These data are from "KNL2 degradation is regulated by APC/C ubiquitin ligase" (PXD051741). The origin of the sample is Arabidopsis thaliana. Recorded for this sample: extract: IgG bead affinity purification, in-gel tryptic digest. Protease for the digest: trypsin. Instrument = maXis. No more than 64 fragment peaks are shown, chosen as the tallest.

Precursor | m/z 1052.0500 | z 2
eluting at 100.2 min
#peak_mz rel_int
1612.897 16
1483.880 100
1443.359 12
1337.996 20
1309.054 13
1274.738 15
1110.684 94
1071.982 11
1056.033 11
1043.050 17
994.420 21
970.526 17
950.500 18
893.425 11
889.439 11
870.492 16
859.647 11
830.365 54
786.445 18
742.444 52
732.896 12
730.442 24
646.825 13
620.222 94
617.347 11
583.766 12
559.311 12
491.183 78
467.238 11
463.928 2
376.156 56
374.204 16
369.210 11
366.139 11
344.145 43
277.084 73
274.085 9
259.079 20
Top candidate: [Acetyl]-SM[Oxidation]VDEPLYPIAVLIDELK
Confidence in the match: 90%
Modified residues: acetylation on the N-terminus and oxidation on M2
Formula: C96H155N19O31S
Bond coverage: 8 of 17
Stretches of unproven order: S1-M2, P6-L7, P9-V12, I14-K18
Ions assigned: 259.079 is b2-H2O, 277.084 is b2, 344.145 is int. VDE, 376.156 is b3, 491.183 is b4, 617.347 is y5, 620.222 is b5, 730.442 is y6, 742.444 is y13 2+, 830.365 is b7, 1043.050 is p-H2O 2+, 1110.684 is y10, 1483.880 is y13, 1612.897 is y14